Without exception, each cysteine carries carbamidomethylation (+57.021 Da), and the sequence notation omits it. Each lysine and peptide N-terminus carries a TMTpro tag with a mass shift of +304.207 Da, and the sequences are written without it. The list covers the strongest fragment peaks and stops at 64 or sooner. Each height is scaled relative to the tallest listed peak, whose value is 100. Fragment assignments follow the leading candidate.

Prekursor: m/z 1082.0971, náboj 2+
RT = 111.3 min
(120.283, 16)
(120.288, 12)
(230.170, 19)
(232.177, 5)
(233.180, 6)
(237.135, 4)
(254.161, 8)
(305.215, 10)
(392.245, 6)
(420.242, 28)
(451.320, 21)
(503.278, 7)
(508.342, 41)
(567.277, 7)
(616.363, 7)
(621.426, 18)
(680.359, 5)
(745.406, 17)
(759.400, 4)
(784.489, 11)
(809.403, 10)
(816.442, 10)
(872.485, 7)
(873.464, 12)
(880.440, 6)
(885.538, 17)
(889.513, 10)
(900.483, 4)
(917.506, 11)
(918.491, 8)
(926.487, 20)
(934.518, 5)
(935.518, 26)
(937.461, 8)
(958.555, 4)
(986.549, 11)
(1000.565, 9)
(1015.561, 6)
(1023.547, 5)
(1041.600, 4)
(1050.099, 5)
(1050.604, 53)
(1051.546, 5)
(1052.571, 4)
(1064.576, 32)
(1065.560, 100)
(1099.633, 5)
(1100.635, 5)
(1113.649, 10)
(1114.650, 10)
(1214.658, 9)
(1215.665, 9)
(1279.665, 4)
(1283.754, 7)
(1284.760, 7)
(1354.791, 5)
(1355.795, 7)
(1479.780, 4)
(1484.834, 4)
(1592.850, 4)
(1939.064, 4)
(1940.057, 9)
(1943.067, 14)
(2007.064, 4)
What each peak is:
cleaved tag: 305.215
a(1)+: 392.245
b(1)+: 420.242
y(1)+: 451.320
b(2)-CH4SO+: 503.278
y(2)+: 508.342
b(2)+: 567.277
b(3)-CH4SO+: 616.363
y(3)+: 621.426
b(3)+: 680.359
b(4)-CH4SO+: 745.406
y(4)+: 784.489
b(4)+: 809.403
b(5)-CH4SO+: 816.442
y(13)++: 872.485
b(6)-CH4SO+: 873.464
b(5)+: 880.440
y(5)+: 885.538
b(6)+: 937.461
b(7)-CH4SO+: 986.549
y(6)+: 1000.565
prec-CH4SO++: 1050.099
b(8)-CH4SO+: 1099.633
b(8)-CH4SO+ isotope: 1100.635
y(7)+: 1113.649
y(7)+ isotope: 1114.650
b(9)-CH4SO+: 1214.658
b(9)-CH4SO+ isotope: 1215.665
y(9)+: 1283.754
y(9)+ isotope: 1284.760
y(10)+: 1354.791
y(10)+ isotope: 1355.795
Best candidate: DM[+15.9949]LEAGILDTYLGK, 0.99
Precursor error: +0.3 ppm; Intensity explained: 45%; Protein: T-complex protein 1 subunit theta (CCT8, P50990); Location: 491-504; Measured neutral mass: 2162.180 Da; Residues the ladder does not order: none

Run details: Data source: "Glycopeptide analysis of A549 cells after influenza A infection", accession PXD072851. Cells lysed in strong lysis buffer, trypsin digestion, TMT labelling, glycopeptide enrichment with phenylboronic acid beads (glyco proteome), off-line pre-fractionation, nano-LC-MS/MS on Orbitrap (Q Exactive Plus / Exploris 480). The sample: organism: Homo sapiens; influenza A virus; strain: A549; material: cells; fraction: F14. For digestion, trypsin was used. Fragment ions were generated by HCD.